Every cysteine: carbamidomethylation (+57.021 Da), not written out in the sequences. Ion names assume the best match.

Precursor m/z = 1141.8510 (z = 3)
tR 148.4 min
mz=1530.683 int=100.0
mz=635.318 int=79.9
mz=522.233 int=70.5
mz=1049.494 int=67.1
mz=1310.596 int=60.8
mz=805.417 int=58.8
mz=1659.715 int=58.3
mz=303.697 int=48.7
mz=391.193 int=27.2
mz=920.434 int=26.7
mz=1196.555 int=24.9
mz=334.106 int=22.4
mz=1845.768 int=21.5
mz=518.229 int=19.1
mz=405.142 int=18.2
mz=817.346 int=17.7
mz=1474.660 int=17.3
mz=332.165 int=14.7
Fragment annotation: 391.193 y_3+, 522.233 y_4+, 635.318 y_5+, 805.417 y_7+, 920.434 y_8+, 1049.494 y_9+, 1196.555 y_10+, 1310.596 y_11+, 1530.683 y_13+, 1659.715 y_14+, 334.106 b_3+, 405.142 b_4+, 518.229 b_5+, 817.346 b_8+
Top candidate: GEM(+15.99)ALGQNPVVAYMTWEGYNFEDAVIMSER
ID confidence: 90%
Alternative assignments: nothing close
Monoisotopic mass: 3422.5258 Da; Precursor error: +1.6 ppm; Share of listed intensity explained: 86%; Bonds covered: 14 of 29; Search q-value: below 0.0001; From protein: DNA-directed RNA polymerase subunit beta (rpoB, Q8DS46); Organism: Streptococcus mutans; Residues whose order the peaks leave open: G1-M3, G6-N8, P9-W16, G18-Y19, A24-V25, S28-R30

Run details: Origin (species): Streptococcus mutans serotype C. Recorded for this sample: material: cytoplasmic membrane; medium: Terleckyj defined medium; genotype: sfp deletion. enzyme=trypsin. Recorded on Q Exactive HF.